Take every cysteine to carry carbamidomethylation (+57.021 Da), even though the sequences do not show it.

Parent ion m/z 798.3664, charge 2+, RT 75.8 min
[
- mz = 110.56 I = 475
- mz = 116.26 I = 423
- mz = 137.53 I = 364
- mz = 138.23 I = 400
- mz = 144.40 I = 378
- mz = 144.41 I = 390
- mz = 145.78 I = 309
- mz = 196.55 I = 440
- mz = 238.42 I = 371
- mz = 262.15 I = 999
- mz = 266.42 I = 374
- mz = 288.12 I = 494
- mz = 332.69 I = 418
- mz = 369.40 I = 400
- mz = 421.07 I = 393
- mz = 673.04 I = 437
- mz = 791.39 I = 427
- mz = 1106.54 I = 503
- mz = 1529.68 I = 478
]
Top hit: TGEAMDLSEATLDSR, probability 90%
Molecular formula: C63H106N18O28S | Calculated monoisotopic mass: 1594.7145 Da | Intensity explained: 29% | Cleavages seen: 4 of 14 | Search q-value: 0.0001 | Organism: Sparus aurata
Ions assigned: 262.15 (y2), 1106.54 (y10), 288.12 (b3), 791.39 (y7)

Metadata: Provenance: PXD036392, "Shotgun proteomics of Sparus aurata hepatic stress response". The analysed material came from Sparus aurata. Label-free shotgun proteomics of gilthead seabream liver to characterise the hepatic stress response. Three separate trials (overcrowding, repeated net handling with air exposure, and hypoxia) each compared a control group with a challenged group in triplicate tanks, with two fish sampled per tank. The sample: material: liver; trial: hypoxia; time: 48 h. Proteins were subjected to digestion with trypsin. The instrument was Q Exactive.